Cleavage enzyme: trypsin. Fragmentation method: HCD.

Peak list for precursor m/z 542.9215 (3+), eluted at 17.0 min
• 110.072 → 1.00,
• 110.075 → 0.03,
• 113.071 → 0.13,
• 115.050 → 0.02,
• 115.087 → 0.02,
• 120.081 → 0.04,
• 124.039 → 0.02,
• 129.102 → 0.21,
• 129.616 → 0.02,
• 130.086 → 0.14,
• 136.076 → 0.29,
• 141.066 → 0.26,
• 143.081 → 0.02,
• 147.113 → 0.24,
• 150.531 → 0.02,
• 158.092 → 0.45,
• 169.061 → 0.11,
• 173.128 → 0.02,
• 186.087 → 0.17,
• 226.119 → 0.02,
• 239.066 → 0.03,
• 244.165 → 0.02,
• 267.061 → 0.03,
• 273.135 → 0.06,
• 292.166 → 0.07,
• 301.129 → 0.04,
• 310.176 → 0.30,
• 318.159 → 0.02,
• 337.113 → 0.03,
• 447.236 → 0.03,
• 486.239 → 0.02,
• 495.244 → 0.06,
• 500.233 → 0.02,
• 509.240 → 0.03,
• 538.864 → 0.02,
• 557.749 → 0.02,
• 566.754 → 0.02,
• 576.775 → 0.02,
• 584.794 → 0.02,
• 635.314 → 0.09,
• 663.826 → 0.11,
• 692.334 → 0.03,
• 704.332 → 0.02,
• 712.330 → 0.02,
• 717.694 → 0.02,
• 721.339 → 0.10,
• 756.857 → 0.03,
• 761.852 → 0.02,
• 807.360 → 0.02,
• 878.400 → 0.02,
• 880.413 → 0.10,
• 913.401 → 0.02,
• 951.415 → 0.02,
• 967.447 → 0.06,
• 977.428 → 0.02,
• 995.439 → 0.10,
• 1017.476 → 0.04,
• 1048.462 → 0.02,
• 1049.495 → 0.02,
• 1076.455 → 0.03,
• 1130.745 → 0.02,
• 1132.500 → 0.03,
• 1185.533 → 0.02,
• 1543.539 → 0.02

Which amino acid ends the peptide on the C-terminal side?
Lysine (K)

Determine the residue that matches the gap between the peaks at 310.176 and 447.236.
A difference of 137.060 is observed; it matches histidine (H), residue mass 137.059.

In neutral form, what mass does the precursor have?
1625.743 Da, which is the difference m/z − 1.00728 multiplied by 3.

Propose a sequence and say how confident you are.
NADGTVRYDSTHYK (secure)

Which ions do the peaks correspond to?
110.072 is imm(H), 158.092 is a2, 310.176 is y2, 136.076 is imm(Y), 147.113 is y1, 129.102 is y1-H2O, 186.087 is b2, 130.086 is y1-NH3, 663.826 is y11^2+, 169.061 is b2-NH3, 721.339 is y12^2+, 635.314 is y5, 292.166 is y2-H2O, 273.135 is int. HY-CO, 301.129 is int. HY, 756.857 is y13^2+, 447.236 is y3, 712.330 is y12-H2O^2+, 913.401 is y7, 584.794 is y9^2+, 318.159 is y5^2+

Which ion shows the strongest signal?
m/z 110.072 is imm(H): the immonium ion of histidine.

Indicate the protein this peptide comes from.
Aldo-keto reductase family 1 member A1 (Akr1a1, Q9JII6), residues 128 to 141.